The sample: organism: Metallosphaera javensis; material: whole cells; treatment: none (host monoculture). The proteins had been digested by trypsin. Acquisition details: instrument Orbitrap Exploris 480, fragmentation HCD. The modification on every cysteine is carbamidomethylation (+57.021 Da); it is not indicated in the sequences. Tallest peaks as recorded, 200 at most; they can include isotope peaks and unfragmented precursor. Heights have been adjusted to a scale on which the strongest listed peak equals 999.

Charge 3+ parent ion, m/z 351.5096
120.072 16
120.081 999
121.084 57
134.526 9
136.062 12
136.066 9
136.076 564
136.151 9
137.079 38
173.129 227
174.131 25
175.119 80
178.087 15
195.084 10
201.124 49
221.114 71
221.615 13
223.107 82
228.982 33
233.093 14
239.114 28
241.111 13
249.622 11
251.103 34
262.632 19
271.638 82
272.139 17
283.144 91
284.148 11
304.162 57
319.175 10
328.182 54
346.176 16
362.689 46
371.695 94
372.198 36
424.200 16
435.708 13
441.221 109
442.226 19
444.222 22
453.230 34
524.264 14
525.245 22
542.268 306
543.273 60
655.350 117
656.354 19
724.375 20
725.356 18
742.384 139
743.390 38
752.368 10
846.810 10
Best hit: FYSLTHER (confidence 99%)
Modified residues: none
Molecular formula: C48H69N13O14
Precursor error: -1.6 ppm
Backbone bonds with an ion: 7 of 7
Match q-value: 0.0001
Measured neutral mass: 1051.507 Da
Residues whose order the peaks leave open: none
Assignments:
175.119  y1
304.162  y2
441.221  y3
221.114  y3²⁺
542.268  y4
271.638  y4²⁺
655.350  y5
328.182  y5²⁺
742.384  y6
371.695  y6²⁺
453.230  y7²⁺
525.245  y4-NH3
262.632  y4-H2O²⁺
319.175  y5-H2O²⁺
724.375  y6-H2O
725.356  y6-NH3
362.689  y6-H2O²⁺
444.222  y7-H2O²⁺
283.144  a2
173.129  int SL-CO
201.124  int SL
223.107  int YS-CO
233.093  int YS-H2O
239.114  int TH
251.103  int YS
120.081  immonium F
136.076  immonium Y
121.084  immonium F+i
137.079  immonium Y+i
174.131  int SL-CO+i
221.615  y3²⁺+i
272.139  y4²⁺+i
284.148  a2+i
372.198  y6²⁺+i
442.226  y3+i
543.273  y4+i
656.354  y5+i
743.390  y6+i